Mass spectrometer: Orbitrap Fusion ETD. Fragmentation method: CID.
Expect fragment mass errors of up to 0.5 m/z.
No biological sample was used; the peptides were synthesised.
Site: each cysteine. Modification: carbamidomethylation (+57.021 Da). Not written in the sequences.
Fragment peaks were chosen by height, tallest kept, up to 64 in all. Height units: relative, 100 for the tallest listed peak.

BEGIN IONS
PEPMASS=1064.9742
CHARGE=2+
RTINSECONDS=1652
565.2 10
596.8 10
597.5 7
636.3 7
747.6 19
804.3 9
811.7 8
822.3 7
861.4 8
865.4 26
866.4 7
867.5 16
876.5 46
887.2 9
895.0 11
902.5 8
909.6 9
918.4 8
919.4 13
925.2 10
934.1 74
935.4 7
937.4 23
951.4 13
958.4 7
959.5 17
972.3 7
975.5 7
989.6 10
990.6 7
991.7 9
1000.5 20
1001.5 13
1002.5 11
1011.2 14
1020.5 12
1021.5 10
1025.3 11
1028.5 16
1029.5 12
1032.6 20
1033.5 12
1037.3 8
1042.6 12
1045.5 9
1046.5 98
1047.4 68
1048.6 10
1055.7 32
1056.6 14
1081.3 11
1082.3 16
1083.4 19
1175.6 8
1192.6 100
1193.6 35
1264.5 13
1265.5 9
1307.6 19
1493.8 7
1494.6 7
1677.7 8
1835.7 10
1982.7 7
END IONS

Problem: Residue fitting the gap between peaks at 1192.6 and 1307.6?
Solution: They sit 115.0 apart, and that matches aspartate (D) (residue mass 115.0).

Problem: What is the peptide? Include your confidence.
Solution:
#1 FDDEESVDGNRPSSAASAFK [very strong]

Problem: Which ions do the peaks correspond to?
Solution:
  1192.6 y12
  934.1 y18^2+
  876.5 y17^2+
  1193.6 y12 M+1
  1055.7 p-H2O^2+
  865.4 y9
  937.4 b8
  1307.6 y13
  747.6 y15^2+
  867.5 y17-H2O^2+
  919.4 b8-H2O
  1264.5 b11
  1835.7 b18
  596.8 y12^2+
  991.7 y19^2+
  804.3 b7-H2O
  1265.5 b11 M+1
  918.4 b18^2+
  1175.6 y12-NH3
  1677.7 b16
  866.4 y9 M+1
  1494.6 y15 M+1
  1493.8 y15
  636.3 b5
  822.3 b7
  1982.7 b19

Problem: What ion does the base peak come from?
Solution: m/z 1192.6 is identified as y12, representing the last 12 residues (GNRPSSAASAFK), charge 1+.

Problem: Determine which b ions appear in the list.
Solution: b5, b7, b8, b11, b16, b18 and b19.

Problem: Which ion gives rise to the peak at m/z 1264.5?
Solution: m/z 1264.5 is assigned as b11, that is, the first 11 residues (FDDEESVDGNR), charge 1+.